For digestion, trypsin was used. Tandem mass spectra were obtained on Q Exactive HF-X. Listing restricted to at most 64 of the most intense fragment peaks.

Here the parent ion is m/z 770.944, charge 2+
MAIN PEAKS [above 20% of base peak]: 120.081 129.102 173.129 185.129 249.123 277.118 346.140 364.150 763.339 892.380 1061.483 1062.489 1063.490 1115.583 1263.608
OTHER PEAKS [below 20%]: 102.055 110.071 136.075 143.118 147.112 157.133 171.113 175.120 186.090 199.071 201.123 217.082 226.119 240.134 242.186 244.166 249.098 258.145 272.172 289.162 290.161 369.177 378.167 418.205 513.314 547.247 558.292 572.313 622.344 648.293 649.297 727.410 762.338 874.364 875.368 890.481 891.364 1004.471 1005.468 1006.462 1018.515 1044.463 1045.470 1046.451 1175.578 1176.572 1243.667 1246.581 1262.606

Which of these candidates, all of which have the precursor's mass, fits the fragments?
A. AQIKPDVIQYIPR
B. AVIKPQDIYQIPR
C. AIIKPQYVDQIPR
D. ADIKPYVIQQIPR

C, sequence AIIKPQYVDQIPR.

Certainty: 99%
Annotated peaks:
175.12,y1
272.17,y2
513.31,y4
727.41,y6
890.48,y7
1115.58,y9
558.29,y9²⁺
1243.67,y10
622.34,y10²⁺
185.13,b2
157.13,a2
136.08,imm. Y